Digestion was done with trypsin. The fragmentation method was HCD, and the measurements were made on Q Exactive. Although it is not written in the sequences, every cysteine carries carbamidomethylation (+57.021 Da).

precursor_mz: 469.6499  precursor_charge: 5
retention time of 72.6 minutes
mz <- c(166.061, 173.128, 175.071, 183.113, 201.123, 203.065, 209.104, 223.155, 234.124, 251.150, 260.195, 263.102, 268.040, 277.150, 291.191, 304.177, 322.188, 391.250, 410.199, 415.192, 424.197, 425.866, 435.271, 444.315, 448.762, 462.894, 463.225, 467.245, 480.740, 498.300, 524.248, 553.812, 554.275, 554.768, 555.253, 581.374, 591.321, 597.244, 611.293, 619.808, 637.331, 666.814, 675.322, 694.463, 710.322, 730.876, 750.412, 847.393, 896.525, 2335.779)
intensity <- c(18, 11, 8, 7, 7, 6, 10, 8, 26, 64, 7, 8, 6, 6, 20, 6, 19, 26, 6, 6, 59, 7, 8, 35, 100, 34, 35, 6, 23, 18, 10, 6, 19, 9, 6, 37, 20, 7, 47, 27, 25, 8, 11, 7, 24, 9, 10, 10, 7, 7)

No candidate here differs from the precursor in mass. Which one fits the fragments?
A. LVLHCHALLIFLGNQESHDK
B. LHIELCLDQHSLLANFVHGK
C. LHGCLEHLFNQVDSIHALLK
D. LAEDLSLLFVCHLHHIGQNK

C. Compare the matched b and y ions: 0 for A, 1 for B, 17 for C and 0 for D.

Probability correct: 99%
Annotation: y8++ (448.762) | b2 (251.150) | b7++ (424.197) | b10++ (611.293) | y5 (581.374) | y4 (444.315) | y7++ (391.250) | b6 (710.322) | b8++ (480.740) | y5++ (291.191) | IHA internal (322.188) | b9++ (554.275) | y9++ (498.300) | b11++ (675.322) | SI-CO internal (173.128) | b7 (847.393) | HA internal (209.104) | IHAL internal (435.271) | b11-NH3++ (666.814) | a2 (223.155) | DS-CO internal (175.071) | SI internal (201.123) | y6 (694.463) | y8 (896.525) | SI-H2O internal (183.113) | y2 (260.195) | b7-H2O++ (415.192) | y10-NH3++ (553.812) | DS internal (203.065)